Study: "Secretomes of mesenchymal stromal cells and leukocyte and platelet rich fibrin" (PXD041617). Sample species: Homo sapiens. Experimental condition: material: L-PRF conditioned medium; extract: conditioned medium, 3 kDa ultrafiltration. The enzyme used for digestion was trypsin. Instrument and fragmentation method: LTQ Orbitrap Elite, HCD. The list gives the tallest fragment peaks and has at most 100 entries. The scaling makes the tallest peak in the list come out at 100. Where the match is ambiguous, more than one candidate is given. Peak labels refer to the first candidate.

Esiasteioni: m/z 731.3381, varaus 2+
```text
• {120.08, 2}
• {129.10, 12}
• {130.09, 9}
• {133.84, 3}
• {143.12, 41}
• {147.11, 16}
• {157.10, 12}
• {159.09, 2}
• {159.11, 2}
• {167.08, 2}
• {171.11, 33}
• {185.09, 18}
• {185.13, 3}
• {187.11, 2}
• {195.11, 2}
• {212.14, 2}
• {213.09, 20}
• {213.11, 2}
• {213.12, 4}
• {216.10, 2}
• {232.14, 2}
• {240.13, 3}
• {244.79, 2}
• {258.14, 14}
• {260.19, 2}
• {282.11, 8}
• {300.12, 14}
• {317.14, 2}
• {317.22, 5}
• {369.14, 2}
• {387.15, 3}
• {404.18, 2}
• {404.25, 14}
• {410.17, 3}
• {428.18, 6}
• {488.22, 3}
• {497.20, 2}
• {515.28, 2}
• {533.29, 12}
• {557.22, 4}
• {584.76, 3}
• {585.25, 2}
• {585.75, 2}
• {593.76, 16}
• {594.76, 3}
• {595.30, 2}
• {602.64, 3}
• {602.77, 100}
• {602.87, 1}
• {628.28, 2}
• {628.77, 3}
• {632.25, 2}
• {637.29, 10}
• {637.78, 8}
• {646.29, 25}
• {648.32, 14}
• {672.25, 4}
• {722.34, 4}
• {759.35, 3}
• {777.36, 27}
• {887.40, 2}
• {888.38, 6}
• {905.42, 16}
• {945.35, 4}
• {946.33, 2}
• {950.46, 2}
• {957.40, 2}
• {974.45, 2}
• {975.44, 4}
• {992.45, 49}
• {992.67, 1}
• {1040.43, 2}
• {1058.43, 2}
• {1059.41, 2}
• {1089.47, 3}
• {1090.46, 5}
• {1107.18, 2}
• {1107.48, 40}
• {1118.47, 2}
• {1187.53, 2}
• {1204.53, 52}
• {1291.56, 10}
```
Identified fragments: [(147.11, "y1"), (260.19, "y2"), (317.22, "y3"), (404.25, "y4"), (533.29, "y5"), (648.32, "y6"), (777.36, "y7"), (905.42, "y8"), (992.45, "y9"), (1107.48, "y10"), (1204.53, "y11"), (602.77, "y11++"), (1291.56, "y12"), (646.29, "y12++"), (171.11, "b2"), (258.14, "b3"), (1058.43, "b10"), (129.10, "y1-H2O"), (130.09, "y1-NH3"), (515.28, "y5-H2O"), (759.35, "y7-H2O"), (887.40, "y8-H2O"), (974.45, "y9-H2O"), (488.22, "y9-NH3++"), (1089.47, "y10-H2O"), (593.76, "y11-H2O++"), (637.29, "y12-H2O++"), (637.78, "y12-NH3++"), (240.13, "b3-H2O"), (143.12, "a2"), (722.34, "precursor-H2O++"), (157.10, "internal-SP-CO"), (167.08, "internal-SP-H2O"), (185.09, "internal-SP"), (213.09, "internal-PD"), (216.10, "internal-SQ"), (282.11, "internal-SPD-H2O"), (300.12, "internal-SPD"), (428.18, "internal-PDSQ"), (672.25, "internal-PDSQED")]
Call: GLSPDSQEDESGIK
Estimated confidence: firm, 99%
Calculated monoisotopic mass: 1460.6631 Da | Matched intensity: 86% | Bond coverage: 12 of 13 | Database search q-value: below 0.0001 | Protein's organism: Homo sapiens | Cleavage: one end was not made by the enzyme